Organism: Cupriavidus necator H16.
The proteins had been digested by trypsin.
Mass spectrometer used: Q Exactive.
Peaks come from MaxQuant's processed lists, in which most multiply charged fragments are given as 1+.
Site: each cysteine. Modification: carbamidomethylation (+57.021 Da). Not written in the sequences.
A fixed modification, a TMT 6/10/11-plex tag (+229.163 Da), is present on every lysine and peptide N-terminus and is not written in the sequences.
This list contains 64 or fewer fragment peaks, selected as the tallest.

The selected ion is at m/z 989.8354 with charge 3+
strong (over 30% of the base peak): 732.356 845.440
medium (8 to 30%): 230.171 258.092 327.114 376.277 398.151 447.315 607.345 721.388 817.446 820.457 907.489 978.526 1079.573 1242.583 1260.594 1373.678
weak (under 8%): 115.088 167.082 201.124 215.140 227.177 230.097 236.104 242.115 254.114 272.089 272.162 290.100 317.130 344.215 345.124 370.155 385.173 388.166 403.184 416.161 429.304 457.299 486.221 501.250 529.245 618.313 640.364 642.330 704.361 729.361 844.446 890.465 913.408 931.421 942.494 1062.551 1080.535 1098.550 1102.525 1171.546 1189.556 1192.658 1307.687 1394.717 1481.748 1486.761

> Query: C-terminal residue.
Lysine [K].

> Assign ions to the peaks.
m/z 376.277: y1
m/z 447.315: y2
m/z 607.345: y3
m/z 721.388: y4
m/z 820.457: y5
m/z 907.489: y6
m/z 978.526: y7
m/z 1079.573: y8
m/z 1192.658: y9
m/z 1307.687: y10
m/z 1394.717: y11
m/z 1481.748: y12
m/z 344.215: b1
m/z 457.299: b2
m/z 732.356: b4
m/z 845.440: b5
m/z 942.494: b6
m/z 1102.525: b7
m/z 1189.556: b8
m/z 1260.594: b9
m/z 1373.678: b10
m/z 1486.761: b11
m/z 704.361: y4-NH3
m/z 890.465: y6-NH3
m/z 1062.551: y8-NH3
m/z 1171.546: b8-H2O
m/z 1242.583: b9-H2O
m/z 429.304: a2
m/z 817.446: a5
m/z 201.124: int LS
m/z 215.140: int IT
m/z 227.177: int LL
m/z 230.097: int PC-CO
m/z 258.092: int PC
m/z 272.089: int SSD-H2O
m/z 272.162: int SAL
m/z 290.100: int SSD
m/z 327.114: int PCS-H2O
m/z 345.124: int PCS
m/z 403.184: int LSSD
m/z 416.161: int PCSA
m/z 529.245: int PCSAL
m/z 642.330: int PCSALL
m/z 230.171: tag ion

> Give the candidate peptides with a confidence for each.
#1 NLCN[Deamidated]IPCSALLSSDITASVNCAK [90%]
#2 N[Deamidated]LCNIPCSALLSSDITASVNCAK [5%]
Too few site-determining ions to place the modification firmly.

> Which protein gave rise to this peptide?
Lysozyme C (LYZ, P00698, Gallus gallus), residues 92 to 114.

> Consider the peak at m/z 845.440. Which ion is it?
m/z 845.440: b5, the first 5 residues (NLCNI), charge 1+.

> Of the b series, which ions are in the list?
b1, b2, b4, b5, b6, b7, b8, b9, b10 and b11.

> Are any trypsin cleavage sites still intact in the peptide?
No.